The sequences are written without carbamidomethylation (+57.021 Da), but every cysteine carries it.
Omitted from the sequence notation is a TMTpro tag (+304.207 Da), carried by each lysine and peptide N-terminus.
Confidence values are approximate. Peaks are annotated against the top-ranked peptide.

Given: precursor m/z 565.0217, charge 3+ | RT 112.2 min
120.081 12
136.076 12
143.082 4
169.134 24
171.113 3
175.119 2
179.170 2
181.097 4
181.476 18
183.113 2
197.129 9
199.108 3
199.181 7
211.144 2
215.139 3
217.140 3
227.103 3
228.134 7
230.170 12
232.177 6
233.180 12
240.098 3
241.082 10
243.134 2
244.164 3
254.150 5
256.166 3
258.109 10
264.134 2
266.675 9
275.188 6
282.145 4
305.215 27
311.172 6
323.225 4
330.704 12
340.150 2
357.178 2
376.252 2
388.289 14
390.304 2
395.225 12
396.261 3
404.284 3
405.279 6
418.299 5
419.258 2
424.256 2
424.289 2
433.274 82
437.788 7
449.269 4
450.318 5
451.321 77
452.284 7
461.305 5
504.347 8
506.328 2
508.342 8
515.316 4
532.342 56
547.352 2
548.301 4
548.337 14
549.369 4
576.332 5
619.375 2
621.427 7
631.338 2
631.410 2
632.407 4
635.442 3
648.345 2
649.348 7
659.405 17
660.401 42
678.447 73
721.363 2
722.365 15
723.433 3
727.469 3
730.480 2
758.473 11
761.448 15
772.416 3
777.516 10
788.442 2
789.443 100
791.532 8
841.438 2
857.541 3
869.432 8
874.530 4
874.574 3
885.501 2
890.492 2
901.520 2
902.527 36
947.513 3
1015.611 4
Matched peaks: 215.139 -> internal-EL-CO; 228.134 -> internal-VQ; 240.098 -> internal-QE-H2O; 243.134 -> internal-EL; 258.109 -> internal-QE; 305.215 -> whole tag; 357.178 -> internal-VQE; 405.279 -> a1; 433.274 -> b1; 451.321 -> y1; 504.347 -> a2; 515.316 -> b2-NH3; 532.342 -> b2; 547.352 -> y2-H2O; 548.337 -> y2-NH3; 632.407 -> a3; 660.401 -> b3; 678.447 -> y3; 761.448 -> a4; 772.416 -> b4-NH3; 789.443 -> b4; 791.532 -> y4; 874.530 -> a5; 885.501 -> b5-NH3; 902.527 -> b5; 1015.611 -> b6
Best hit: QVQELIINK (firm)
Modified residues: only the fixed ones
Formula: C64[13C]14H135N15[15N]4O21
Monoisotopic mass: 1692.0431 Da
Precursor mass error: +0.1 ppm
Share of listed intensity explained: 59%
Bonds covered: 7 of 8
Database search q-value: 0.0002

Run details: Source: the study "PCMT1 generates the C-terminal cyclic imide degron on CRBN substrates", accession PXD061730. The study's record names Homo sapiens and Mus musculus. Recorded for this sample: run type: fraction series; material: hippocampus; tmt channels: wild type and Crbn knockout mice (4 each); fraction: 14. The digestion used trypsin. Fragment spectra were generated by HCD and measured on Orbitrap Eclipse.